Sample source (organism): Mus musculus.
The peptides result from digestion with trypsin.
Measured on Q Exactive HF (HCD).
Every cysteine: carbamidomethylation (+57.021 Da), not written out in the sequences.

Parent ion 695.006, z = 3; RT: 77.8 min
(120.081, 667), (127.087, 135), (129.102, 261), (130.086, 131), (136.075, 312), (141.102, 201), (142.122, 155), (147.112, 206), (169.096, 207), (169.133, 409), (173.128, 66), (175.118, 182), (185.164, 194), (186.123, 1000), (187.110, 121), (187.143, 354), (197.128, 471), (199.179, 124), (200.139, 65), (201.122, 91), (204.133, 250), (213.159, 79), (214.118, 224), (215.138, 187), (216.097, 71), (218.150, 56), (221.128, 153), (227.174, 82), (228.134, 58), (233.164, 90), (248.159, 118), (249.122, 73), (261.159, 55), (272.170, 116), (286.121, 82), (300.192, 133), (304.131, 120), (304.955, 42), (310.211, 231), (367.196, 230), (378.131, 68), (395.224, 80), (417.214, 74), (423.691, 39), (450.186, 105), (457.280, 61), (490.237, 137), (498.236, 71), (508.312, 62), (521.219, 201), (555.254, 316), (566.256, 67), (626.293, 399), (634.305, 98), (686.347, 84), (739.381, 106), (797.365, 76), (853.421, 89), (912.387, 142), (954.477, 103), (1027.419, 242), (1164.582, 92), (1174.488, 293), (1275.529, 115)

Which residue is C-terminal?
It is lysine (K).

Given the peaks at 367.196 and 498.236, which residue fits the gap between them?
A residue mass of 131.040, that of methionine (M), matches the observed gap of 131.040.

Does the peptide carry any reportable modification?
Modifications to report: none.

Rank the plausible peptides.
NVPVLFNDTETNLAGMYGK, probability 99%

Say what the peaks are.
186.123: a2, 120.081: immonium F, 626.293: y6, 555.254: y5, 136.075: immonium Y, 129.102: y1-H2O, 204.133: y2, 310.211: PVL internal, 367.196: y3, 214.118: b2, 147.112: y1, 130.086: y1-NH3, 187.110: y2-NH3, 739.381: y7, 853.421: y8, 686.347: PVLFND internal, 498.236: y4, 457.280: PVLF internal